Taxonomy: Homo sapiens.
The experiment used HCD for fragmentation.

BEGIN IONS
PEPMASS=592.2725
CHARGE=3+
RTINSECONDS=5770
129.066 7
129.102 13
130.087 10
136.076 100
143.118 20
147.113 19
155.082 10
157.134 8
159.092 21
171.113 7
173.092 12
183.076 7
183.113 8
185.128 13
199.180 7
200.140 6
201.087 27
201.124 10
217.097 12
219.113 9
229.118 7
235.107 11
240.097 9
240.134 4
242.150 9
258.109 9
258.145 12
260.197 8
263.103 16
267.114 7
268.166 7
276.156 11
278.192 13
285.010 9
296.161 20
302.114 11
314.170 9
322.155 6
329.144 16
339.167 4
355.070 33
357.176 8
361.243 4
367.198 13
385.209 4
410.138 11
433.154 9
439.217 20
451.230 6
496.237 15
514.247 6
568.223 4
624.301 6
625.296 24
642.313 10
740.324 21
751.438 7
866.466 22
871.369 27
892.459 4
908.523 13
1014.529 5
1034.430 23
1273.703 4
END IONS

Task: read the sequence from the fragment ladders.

Charge 3+ and m/z 592.2725 put the neutral mass of the precursor at 1773.796 Da.

Here is the y series, read from the C-terminus and starting from water plus a proton (19.018):
y1 147.113: +128.095 = K
y2 276.156: +129.043 = E
y3 439.217: +163.061 = Y
y4 625.296: +186.079 = W
y5 740.324: +115.028 = D
y6 871.369: +131.045 = M
y7 1034.430: +163.061 = Y
What remains between the final y ion and the whole peptide (MH+)? 740.37 = a gap that this step does not resolve

From the N-terminus, the b series, with one proton (1.007) as its origin:
b2 201.087: +200.080 = a gap that may be A + E (this step gives no order)
b3 314.170: +113.083 = L/I
b4 385.209: +71.039 = A
b5 514.247: +129.038 = E
b6 642.313: +128.066 = Q

The complement of y 1034.430 lies 99.07 from b 642.313: V

Putting the steps together: [200.080]LAEQVYMDWYEK. This is not a full sequence. Each L may be isoleucine.

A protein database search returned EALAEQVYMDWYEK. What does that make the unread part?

200.080 Da is EA, whose residues add up to 200.080.
Whole peptide: calculated 1773.792 Da, measured 1773.796.

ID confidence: very strong, 99%
Annotation:
ion	m/z
y1-H2O	129.10
y1-NH3	130.09
immonium Y	136.08
y1	147.11
int AL-CO	157.13
immonium W	159.09
a2	173.09
b2-H2O	183.08
int AL	185.13
b2	201.09
int EQ-H2O	240.10
int EQ	258.11
y2-H2O	258.15
y2	276.16
b3-H2O	296.16
int DW	302.11
b3	314.17
int AEQ	329.14
int EQV-H2O	339.17
int EQV	357.18
b4-H2O	367.20
b4	385.21
int YMD	410.14
int MDW	433.15
y3	439.22
b5-H2O	496.24
b5	514.25
b6-H2O	624.30
y4	625.30
b6	642.31
y5	740.32
y6	871.37
y7	1034.43